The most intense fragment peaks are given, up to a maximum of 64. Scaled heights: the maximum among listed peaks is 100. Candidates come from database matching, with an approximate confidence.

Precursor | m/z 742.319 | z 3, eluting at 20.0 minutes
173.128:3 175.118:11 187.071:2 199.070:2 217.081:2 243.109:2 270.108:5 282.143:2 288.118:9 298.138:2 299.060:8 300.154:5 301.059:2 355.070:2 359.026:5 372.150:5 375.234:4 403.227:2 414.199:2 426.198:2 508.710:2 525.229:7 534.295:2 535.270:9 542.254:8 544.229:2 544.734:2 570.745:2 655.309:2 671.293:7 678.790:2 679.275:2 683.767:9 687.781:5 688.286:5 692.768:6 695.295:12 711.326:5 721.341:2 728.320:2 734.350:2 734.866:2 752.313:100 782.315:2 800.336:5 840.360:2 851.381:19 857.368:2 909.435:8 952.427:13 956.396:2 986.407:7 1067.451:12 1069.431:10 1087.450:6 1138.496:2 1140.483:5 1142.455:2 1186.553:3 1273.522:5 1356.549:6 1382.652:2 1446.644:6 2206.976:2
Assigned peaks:
mz,ion
175.12,y1 +R
375.23,y3 +SL
535.27,y4 +C[Carbamidomethyl]
695.30,y5 +C[Carbamidomethyl]
752.31,y6 +G
851.38,y7 +V
426.20,y7++
952.43,y8 +T
1067.45,y9 +D
1138.50,y10 +A
542.25,b5
671.29,b6 +E
800.34,b7 +E
857.37,b8 +G
986.41,b9 +E
1087.45,b10 +T
544.23,b10++
1273.52,b12 +AD
687.78,b13++ +T
525.23,b5-NH3
1069.43,b10-H2O
1140.48,b11-H2O
570.75,b11-H2O++
1356.55,b13-H2O
678.79,b13-H2O++
679.28,b13-NH3++
728.32,b14-H2O++
187.07,int(EG)
199.07,int(DT-H2O)
217.08,int(DT)
270.11,int(GET-H2O)
288.12,int(GET)
544.73,b10++ isotope
688.29,b13++ isotope
Putative IDs:
  [Acetyl]-AGNEKEEGETADTVGC[Carbamidomethyl]C[Carbamidomethyl]SLR [0.75]
  AGNEK[Acetyl]EEGETADTVGC[Carbamidomethyl]C[Carbamidomethyl]SLR [0.25]
Source protein: DNA topoisomerase 1 (TOP1, P11387)
Protein positions: 489-508
Precursor neutral mass: 2223.935 Da

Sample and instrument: The analysed material came from Homo sapiens. Protein amino groups acetylated, ubiquitin removed by USP2 catalytic core, freed lysine amines chemically tagged; ubiquitinated peptides isolated by COFRADIC fractionation; LC-MS/MS on Q Exactive. The peptides come from proteins digested with trypsin. For these spectra the fragmentation method was HCD.